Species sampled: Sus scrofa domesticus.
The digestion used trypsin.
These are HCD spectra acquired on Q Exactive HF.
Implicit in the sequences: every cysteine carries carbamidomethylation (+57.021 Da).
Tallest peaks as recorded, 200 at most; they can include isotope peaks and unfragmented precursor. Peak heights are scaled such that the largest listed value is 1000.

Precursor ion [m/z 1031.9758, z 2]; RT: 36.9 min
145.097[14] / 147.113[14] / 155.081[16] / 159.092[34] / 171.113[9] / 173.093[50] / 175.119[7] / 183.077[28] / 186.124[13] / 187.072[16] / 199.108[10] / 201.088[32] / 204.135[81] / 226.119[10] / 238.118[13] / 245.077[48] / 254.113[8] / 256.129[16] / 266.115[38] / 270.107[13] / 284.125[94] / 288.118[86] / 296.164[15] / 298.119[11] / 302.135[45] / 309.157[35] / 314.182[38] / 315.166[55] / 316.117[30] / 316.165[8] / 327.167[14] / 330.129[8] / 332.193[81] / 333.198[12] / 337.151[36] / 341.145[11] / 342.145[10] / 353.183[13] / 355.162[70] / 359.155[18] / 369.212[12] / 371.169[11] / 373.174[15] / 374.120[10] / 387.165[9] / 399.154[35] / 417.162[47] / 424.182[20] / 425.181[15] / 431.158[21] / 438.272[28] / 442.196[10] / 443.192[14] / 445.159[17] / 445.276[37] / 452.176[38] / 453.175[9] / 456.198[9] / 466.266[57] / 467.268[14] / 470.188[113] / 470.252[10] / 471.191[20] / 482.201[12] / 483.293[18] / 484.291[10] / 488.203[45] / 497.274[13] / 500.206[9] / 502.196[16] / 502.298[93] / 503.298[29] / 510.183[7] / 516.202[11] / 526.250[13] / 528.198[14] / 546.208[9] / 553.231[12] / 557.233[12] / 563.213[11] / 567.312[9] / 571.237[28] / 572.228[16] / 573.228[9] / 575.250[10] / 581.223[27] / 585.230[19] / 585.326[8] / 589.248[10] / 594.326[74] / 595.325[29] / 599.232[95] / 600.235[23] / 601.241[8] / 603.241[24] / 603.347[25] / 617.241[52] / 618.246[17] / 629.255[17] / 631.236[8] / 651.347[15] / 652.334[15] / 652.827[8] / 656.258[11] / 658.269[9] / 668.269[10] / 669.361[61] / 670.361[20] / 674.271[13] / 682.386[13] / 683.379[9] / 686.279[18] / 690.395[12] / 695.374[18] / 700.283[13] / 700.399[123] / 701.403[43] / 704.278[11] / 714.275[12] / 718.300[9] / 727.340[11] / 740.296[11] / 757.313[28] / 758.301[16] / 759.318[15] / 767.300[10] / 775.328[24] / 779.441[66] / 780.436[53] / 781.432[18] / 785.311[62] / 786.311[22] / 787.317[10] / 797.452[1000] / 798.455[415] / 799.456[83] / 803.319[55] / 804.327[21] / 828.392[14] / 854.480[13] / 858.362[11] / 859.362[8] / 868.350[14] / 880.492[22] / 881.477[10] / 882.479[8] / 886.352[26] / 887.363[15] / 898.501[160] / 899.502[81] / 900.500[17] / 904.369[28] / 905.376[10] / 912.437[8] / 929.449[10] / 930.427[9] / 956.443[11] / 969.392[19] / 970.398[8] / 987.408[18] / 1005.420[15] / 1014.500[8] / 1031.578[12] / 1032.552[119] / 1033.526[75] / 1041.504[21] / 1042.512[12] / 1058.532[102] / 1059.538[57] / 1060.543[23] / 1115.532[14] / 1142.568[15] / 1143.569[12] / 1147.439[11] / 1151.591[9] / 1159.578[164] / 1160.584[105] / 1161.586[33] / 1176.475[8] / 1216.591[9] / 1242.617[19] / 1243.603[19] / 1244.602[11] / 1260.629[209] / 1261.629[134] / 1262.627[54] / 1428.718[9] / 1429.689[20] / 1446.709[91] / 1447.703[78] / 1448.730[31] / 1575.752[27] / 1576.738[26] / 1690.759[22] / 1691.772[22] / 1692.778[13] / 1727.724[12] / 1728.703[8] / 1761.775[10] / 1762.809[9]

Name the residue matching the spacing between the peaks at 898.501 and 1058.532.
The residue mass of cysteine (C) with carbamidomethylation is 160.031, which matches the gap of 160.031.

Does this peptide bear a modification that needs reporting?
No, nothing to report.

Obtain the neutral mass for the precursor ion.
2061.937 Da = 2 × (m/z − 1.00728).

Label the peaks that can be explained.
147.113 is y1 +K | 204.135 is y2 +G | 332.193 is y3 +Q | 445.276 is y4 +L | 502.298 is y5 +G | 603.347 is y6 +T | 700.399 is y7 +P | 797.452 is y8 +P | 898.501 is y9 +T | 1058.532 is y10 +C | 1159.578 is y11 +T | 1260.629 is y12 +T | 1446.709 is y13 +W | 1575.752 is y14 +E | 1690.759 is y15 +D | 201.088 is b2 +EA | 302.135 is b3 +T | 373.174 is b4 +A | 488.203 is b5 +D | 617.241 is b6 +E | 803.319 is b7 +W | 904.369 is b8 +T | 1005.420 is b9 +T | 186.124 is y2-18 | 314.182 is y3-18 | 315.166 is y3-17 | 682.386 is y7-18 | 683.379 is y7-17 | 779.441 is y8-18 | 880.492 is y9-18 | 881.477 is y9-17 | 1041.504 is y10-17 | 1242.617 is y12-18 | 1243.603 is y12-17 | 1429.689 is y13-17 | 183.077 is b2-18 | 284.125 is b3-18 | 355.162 is b4-18 | 470.188 is b5-18 | 599.232 is b6-18 | 785.311 is b7-18 | 886.352 is b8-18 | 987.408 is b9-18 | 1147.439 is b10-18 | 173.093 is a2 | 589.248 is a6 | 775.328 is a7 | 171.113 is int. GL | 187.072 is int. AD | 199.108 is int. TP | 238.118 is int. PTG-18 | 245.077 is int. DE | 256.129 is int. PTG | 270.107 is int. TAD-18 | 288.118 is int. TAD | 316.117 is int. ADE | 353.183 is int. PPTG | 359.155 is int. ATAD | 369.212 is int. PTGL | 417.162 is int. TADE | 431.158 is int. DEW | 466.266 is int. PPTGL | 497.274 is int. PTGLQ | 502.196 is int. ADEW | 594.326 is int. PPTGLQ | 159.092 is imm(W) | 333.198 is y3 isotope | 467.268 is int. PPTGL isotope | 471.191 is b5-18 isotope | 503.298 is y5 isotope | 595.325 is int. PPTGLQ isotope | 600.235 is b6-18 isotope | 601.241 is b6-18 2nd isotope | 618.246 is b6 isotope | 701.403 is y7 isotope | 786.311 is b7-18 isotope | 787.317 is b7-18 2nd isotope | 798.455 is y8 isotope | 799.456 is y8 2nd isotope | 804.327 is b7 isotope | 882.479 is y9-17 isotope | 887.363 is b8-18 isotope | 899.502 is y9 isotope | 900.500 is y9 2nd isotope | 905.376 is b8 isotope | 1042.512 is y10-17 isotope | 1059.538 is y10 isotope | 1060.543 is y10 2nd isotope | 1160.584 is y11 isotope | 1161.586 is y11 2nd isotope | 1244.602 is y12-17 isotope | 1261.629 is y12 isotope | 1262.627 is y12 2nd isotope | 1447.703 is y13 isotope | 1691.772 is y15 isotope | 1692.778 is y15 2nd isotope

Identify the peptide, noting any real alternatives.
EATADEWTTCTPPTGLQGK [99%]

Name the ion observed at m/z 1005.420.
The ion at m/z 1005.420 is b9, corresponding to the first 9 residues (EATADEWTT), charge 1+.

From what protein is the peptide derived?
Titin (A0A480SN35), residues 19818 to 19836 (shared; other genes: 19).